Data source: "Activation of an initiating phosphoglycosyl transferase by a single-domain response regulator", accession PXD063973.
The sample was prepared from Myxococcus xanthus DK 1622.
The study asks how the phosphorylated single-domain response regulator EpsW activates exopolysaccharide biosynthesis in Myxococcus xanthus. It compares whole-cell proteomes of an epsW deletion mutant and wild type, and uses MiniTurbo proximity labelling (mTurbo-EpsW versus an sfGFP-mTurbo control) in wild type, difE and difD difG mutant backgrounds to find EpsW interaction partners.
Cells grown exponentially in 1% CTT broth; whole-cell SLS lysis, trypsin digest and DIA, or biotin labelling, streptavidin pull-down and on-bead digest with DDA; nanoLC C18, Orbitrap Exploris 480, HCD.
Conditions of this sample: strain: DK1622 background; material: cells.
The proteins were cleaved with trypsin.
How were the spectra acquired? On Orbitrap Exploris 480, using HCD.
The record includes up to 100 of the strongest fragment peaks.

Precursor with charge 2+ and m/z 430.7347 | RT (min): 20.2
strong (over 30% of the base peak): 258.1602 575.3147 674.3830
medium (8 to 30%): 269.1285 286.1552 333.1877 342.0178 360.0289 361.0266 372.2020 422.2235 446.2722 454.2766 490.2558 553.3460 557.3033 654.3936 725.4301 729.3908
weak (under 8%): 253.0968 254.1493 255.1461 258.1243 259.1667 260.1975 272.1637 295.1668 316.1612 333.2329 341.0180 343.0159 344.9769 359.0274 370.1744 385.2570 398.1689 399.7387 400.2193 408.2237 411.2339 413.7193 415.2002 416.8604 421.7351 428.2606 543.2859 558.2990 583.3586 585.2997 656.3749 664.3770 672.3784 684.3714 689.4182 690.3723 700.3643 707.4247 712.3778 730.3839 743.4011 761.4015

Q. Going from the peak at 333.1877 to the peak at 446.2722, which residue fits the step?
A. They sit 113.0845 apart, and that matches leucine or isoleucine (L/I) (residue mass 113.0841).

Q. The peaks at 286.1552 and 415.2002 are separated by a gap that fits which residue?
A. A difference of 129.0450 is observed; it matches glutamate (E), residue mass 129.0426.

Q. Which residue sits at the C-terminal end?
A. R (arginine).

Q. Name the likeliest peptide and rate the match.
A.
#1 WVELSAR: 0.95

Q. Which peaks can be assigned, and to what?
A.
* 333.1877 = y3+
* 446.2722 = y4+
* 575.3147 = y5+
* 674.3830 = y6+
* 286.1552 = b2+
* 415.2002 = b3+
* 316.1612 = y3-NH3+
* 428.2606 = y4-H2O+
* 557.3033 = y5-H2O+
* 656.3749 = y6-H2O+
* 258.1602 = a2+
* 422.2235 = precursor-NH3++

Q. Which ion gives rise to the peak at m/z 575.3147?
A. The signal at m/z 575.3147 corresponds to y5+, namely the last 5 residues (ELSAR), charge 1+.